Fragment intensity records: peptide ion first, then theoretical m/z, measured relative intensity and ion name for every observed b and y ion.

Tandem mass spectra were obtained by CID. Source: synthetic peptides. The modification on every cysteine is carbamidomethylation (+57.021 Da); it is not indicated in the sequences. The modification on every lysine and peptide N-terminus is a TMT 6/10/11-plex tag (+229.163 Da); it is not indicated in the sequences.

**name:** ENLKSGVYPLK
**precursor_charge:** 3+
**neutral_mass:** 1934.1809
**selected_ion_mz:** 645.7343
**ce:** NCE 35
mz|intensity|Annotation
359.213|6.0|b1
375.242|2.0|y4^2+
376.276|20.0|y1
472.302|17.0|b4^2+
473.256|6.0|b2
489.360|8.0|y2
515.818|13.0|b5^2+
544.329|44.0|b6^2+
586.413|76.0|y3
593.863|62.0|b7^2+
675.431|100.0|y8^2+
723.922|4.0|b9^2+
731.974|5.0|y9^2+
749.476|37.0|y4
780.464|15.0|b10^2+
788.995|25.0|y10^2+
848.544|4.0|y5
905.566|8.0|y6
943.598|1.0|b4
992.598|9.0|y7
1030.630|2.0|b5
1186.720|4.0|b7
1349.856|5.0|y8
$$$$

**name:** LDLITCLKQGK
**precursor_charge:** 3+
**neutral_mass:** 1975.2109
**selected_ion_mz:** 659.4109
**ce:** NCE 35
mz|intensity|Annotation
343.254|10.0|b1
376.276|6.0|y1
433.297|16.0|y2
458.281|57.0|b2
459.810|12.0|y4^2+
516.352|8.0|y5^2+
561.356|20.0|y3
571.365|17.0|b3
596.368|12.0|y6^2+
646.892|14.0|y7^2+
684.449|14.0|b4
703.434|23.0|y8^2+
708.438|32.0|b8^2+
759.976|100.0|y9^2+
772.468|17.0|b9^2+
785.497|5.0|b5
800.978|4.0|b10^2+
817.489|46.0|y10^2+
918.614|8.0|y4
945.528|4.0|b6
1031.698|3.0|y5
1058.612|4.0|b7
1191.728|2.0|y6
1292.776|4.0|y7
$$$$

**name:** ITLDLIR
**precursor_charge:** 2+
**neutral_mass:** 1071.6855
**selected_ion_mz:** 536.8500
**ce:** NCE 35
mz|intensity|Annotation
175.119|12.0|y1
288.203|1.0|y2
315.203|4.0|y5^2+
343.254|9.0|b1
401.287|96.0|y3
444.302|4.0|b2
516.314|5.0|y4
557.386|3.0|b3
629.398|2.0|y5
672.413|100.0|b4
730.446|16.0|y6
785.497|27.0|b5
898.581|19.0|b6
$$$$

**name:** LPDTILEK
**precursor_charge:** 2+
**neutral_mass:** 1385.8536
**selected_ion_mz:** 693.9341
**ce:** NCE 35
mz|intensity|Annotation
343.254|40.0|b1
376.276|14.0|y1
505.318|11.0|y2
522.811|2.0|y7^2+
555.334|43.0|b3
618.402|16.0|y3
656.382|5.0|b4
731.486|5.0|y4
769.466|6.0|b5
832.534|48.0|y5
882.550|5.0|b6
947.561|2.0|y6
1011.592|9.0|b7
1044.614|100.0|y7
$$$$

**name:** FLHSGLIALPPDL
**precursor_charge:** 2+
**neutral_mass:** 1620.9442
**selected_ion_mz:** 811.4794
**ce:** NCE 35
mz|intensity|Annotation
344.182|8.0|y3
377.239|1.0|b1
441.234|84.0|y4
442.763|23.0|b6^2+
499.305|6.0|b7^2+
534.824|21.0|b8^2+
554.318|4.0|y5
566.822|1.0|y11^2+
591.366|15.0|b9^2+
625.356|1.0|y6
627.382|2.0|b3
639.892|5.0|b10^2+
714.414|2.0|b4
738.440|2.0|y7
745.932|10.0|b12^2+
771.435|2.0|b5
884.519|4.0|b6
997.603|7.0|b7
1068.640|12.0|b8
1181.724|100.0|b9
$$$$